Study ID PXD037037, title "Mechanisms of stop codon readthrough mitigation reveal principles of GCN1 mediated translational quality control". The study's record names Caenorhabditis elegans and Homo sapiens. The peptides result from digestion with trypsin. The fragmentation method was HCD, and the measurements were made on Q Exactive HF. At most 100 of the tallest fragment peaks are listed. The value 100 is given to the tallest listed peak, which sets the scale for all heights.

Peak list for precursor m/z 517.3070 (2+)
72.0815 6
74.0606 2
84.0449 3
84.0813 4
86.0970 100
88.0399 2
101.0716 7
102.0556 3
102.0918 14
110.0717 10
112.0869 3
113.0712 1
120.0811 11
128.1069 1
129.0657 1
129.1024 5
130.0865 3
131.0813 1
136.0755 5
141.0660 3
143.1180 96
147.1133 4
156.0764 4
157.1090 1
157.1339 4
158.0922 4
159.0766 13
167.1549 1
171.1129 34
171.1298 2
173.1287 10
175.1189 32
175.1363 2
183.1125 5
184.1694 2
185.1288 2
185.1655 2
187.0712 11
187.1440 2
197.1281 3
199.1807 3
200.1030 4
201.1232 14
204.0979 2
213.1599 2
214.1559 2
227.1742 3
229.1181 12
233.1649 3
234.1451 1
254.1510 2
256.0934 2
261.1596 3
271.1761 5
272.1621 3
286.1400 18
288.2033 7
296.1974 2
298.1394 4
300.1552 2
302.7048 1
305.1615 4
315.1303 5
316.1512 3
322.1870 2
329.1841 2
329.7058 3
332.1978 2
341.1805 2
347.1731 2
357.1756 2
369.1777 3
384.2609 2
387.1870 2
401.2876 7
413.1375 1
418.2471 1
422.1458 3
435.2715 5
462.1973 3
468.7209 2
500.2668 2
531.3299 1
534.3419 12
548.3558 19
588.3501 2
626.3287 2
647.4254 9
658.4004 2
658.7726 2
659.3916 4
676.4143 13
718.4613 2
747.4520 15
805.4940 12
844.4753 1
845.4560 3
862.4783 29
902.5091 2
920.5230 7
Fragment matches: 175.1189 [y1 +R]; 322.1870 [y2 +F]; 435.2715 [y3 +I]; 534.3419 [y4 +V]; 647.4254 [y5 +I]; 718.4613 [y6 +A]; 805.4940 [y7 +S]; 920.5230 [y8 +D]; 229.1181 [b2 +LD]; 316.1512 [b3 +S]; 387.1870 [b4 +A]; 500.2668 [b5 +I]; 157.1090 [y1-H2O]; 158.0922 [y1-NH3]; 305.1615 [y2-NH3]; 418.2471 [y3-NH3]; 902.5091 [y8-H2O]; 298.1394 [b3-H2O]; 369.1777 [b4-H2O]; 201.1232 [a2]; 254.1510 [int(SAI-H2O)]; 272.1621 [int(SAI)]; 72.0815 [imm V]; 86.0970 [imm L/I]; 88.0399 [imm D]; 112.0869 [imm R-NH3]; 120.0811 [imm F]
Plausible peptides:
1) LDSAIVIFR: 0.99
Modified residues: none
Chemical formula: C48H80N12O13
Calculated monoisotopic mass: 1032.5968 Da
Mass error: +2.6 ppm
Share of listed intensity explained: 37%
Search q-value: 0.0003
Protein's organism: Caenorhabditis elegans
Apparently also in the isolation window: GLDAQFLLR/2 at m/z 516.80, with 171.1129 [b2]; 286.1400 [b3]; 288.2033 [y2]; 357.1756 [b4]; 401.2876 [y3]; 548.3558 [y4]; 676.4143 [y5]; 747.4520 [y6]; 862.4783 [y7]